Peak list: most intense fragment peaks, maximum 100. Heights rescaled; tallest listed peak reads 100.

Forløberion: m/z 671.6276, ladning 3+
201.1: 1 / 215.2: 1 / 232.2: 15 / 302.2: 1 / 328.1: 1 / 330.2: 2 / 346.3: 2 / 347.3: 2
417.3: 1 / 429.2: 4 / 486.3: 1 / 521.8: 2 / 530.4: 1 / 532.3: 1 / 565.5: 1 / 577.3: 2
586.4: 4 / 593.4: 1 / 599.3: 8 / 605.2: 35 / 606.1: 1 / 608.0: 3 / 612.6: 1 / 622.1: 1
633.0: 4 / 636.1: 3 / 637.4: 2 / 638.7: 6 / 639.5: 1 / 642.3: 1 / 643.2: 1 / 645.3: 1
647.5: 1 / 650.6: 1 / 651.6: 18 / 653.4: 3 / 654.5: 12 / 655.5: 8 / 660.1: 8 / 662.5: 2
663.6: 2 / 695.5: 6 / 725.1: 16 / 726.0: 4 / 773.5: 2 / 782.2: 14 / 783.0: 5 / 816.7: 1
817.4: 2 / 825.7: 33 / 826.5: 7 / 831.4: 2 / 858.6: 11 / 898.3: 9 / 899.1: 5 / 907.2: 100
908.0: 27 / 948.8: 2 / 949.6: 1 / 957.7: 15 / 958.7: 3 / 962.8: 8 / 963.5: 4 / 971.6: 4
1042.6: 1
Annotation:
y5: 654.5
y8: 971.6
y10++: 608.0
y11++: 651.6
y12++: 725.1
y13++: 782.2
y14++: 825.7
y15++: 907.2
y15+++: 605.2
y16++: 957.7
y5-NH3: 637.4
b6-NH3: 695.5
y15-H2O++ or y15-NH3++: 898.3
Sequence: VTYSNFSNETSENHNNR
P(correct): 99%
Lower-ranked matches: none
PTMs: none
Formula: C82H121N27O33
Precursor error: -0.5 ppm
Bonds covered: 9 of 16
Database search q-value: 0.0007
Protein: Long-chain acyl-CoA synthetase (SAMN02745229_02182, A0A1M5ZE16)
Species: Butyrivibrio fibrisolvens
Neutral mass: 2011.861 Da

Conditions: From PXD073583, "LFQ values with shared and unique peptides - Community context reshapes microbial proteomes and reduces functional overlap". Synthetic consortia of gut-derived bacteria were grown as single cultures, pairwise cultures and four-member communities in YCFA medium with wheat straw fiber or fructose as the carbon source. Proteomes of cell pellets and supernatants were profiled to test how community partners, versus carbon source, shape each species' protein abundance and functional overlap. Experimental condition: medium: YCFA medium. The protease used was trypsin. Ion dissociation was performed by CID. Low-resolution MS/MS; allow 0.5 m/z on fragment masses.